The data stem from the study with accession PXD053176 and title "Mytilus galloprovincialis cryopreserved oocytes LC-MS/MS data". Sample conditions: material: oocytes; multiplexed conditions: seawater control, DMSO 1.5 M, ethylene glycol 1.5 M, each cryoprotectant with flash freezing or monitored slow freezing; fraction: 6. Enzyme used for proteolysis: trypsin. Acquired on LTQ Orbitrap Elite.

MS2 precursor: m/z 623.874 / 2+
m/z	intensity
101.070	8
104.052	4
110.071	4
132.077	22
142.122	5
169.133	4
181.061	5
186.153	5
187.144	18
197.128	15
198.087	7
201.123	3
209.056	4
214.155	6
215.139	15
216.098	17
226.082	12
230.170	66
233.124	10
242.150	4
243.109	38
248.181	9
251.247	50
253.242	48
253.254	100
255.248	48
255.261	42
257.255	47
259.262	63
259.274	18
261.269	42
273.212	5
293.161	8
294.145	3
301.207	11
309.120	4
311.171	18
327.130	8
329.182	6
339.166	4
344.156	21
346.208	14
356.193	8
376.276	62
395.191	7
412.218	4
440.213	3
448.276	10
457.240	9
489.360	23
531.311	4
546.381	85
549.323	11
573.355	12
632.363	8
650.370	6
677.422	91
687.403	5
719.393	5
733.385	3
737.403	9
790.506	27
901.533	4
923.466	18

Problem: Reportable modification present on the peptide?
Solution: Yes: a TMT 6/10/11-plex tag on K9.

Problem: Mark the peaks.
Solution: y1 376.276 | y2 489.360 | y3 546.381 | y4 677.422 | y5 790.506 | b2 215.139 | b3 329.182 | b4 457.240 | y6-NH3 901.533 | b2-H2O 197.128 | b3-H2O 311.171 | b4-NH3 440.213 | a2 187.144 | int(TNQ) 344.156 | int(NQL) 356.193 | Q immonium 101.070 | M immonium 104.052 | whole tag 230.170

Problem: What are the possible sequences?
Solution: ITNQLMGLK[TMT6plex]
Assignment confidence: 0.99

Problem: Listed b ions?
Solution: b2, b3 and b4.